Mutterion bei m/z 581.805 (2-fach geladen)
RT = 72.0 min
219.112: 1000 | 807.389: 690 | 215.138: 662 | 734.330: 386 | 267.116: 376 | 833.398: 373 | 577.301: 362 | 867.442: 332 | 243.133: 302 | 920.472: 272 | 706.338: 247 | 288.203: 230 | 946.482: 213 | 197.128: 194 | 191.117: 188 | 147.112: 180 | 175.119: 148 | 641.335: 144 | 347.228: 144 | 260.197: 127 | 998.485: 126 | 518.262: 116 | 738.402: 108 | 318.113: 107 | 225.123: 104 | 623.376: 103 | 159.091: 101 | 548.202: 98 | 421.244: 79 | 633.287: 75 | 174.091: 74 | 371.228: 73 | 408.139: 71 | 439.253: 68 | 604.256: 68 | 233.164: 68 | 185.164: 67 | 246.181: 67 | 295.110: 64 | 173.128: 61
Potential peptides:
* ELITEGMEIK [99%]
Formula: C50H87N11O18S | Theoretical neutral mass: 1161.5951 Da | Intensity explained: 40% | Bond coverage: 6 of 9 | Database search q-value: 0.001 | Protein: Serine/threonine-protein kinase 3 (Stk3, O54748) | Protein positions: 289-298 | Protein's organism: Rattus norvegicus | Stretches of unproven order: E1-L2, G6-E8
Peak annotations: {"147.112": "y(1)", "215.138": "a(2)", "225.123": "b(2)-H2O", "243.133": "b(2)", "260.197": "y(2)", "318.113": "internal EGM", "371.228": "y(3)-H2O", "439.253": "b(4)-H2O", "577.301": "y(5)", "706.338": "y(6)", "807.389": "y(7)", "920.472": "y(8)", "998.485": "b(9)-H2O"}
Probable second peptide in the scan: AFIVTDDDIR (2+, m/z 582.80): y(1) 175.119, b(2) 219.112, y(2) 288.203, y(5) 633.287, y(6) 734.330, y(7) 833.398, y(8) 946.482

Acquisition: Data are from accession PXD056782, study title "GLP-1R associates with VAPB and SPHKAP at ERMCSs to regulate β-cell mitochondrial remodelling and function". Sample: Rattus norvegicus. Recorded for this sample: material: beta cell line (insulinoma cells); extract: anti-FLAG co-immunoprecipitate, on-bead tryptic digest. Peptides were produced with trypsin as the protease. The measurements used Q Exactive as the mass spectrometer and HCD for fragmentation.